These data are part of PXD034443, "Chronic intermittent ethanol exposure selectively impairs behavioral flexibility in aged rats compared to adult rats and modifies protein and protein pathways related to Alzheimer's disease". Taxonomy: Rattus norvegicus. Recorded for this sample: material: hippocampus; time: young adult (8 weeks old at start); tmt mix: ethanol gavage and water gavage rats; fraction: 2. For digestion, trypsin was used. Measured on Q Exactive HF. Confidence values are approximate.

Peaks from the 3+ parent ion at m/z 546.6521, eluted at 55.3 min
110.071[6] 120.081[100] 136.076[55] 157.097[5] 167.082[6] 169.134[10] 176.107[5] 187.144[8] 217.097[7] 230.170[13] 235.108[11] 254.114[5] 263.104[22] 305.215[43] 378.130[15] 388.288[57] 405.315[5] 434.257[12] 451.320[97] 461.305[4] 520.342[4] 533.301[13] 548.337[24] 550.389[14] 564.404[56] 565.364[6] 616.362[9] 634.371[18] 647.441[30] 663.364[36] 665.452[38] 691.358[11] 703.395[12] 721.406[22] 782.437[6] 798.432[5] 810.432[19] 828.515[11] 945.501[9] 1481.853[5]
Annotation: 120.081 -> imm. F; 451.320 -> y1; 564.404 -> y2; 136.076 -> imm. Y; 305.215 -> cleaved tag; 665.452 -> y3; 663.364 -> int DDK[TMTpro]; 647.441 -> y3-H2O; 548.337 -> int DK[TMTpro]; 263.104 -> b2; 810.432 -> b4; 378.130 -> b3; 235.108 -> a2; 828.515 -> y4; 782.437 -> a4; 520.342 -> int DK[TMTpro]-CO
Top hit: FDDK[TMTpro]YTLK[TMTpro]
ID confidence: almost certain, 99%
Mass error: +1.4 ppm
Bonds covered: 6 of 7
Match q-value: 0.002
Protein's organism: Rattus norvegicus
Precursor neutral mass: 1636.934 Da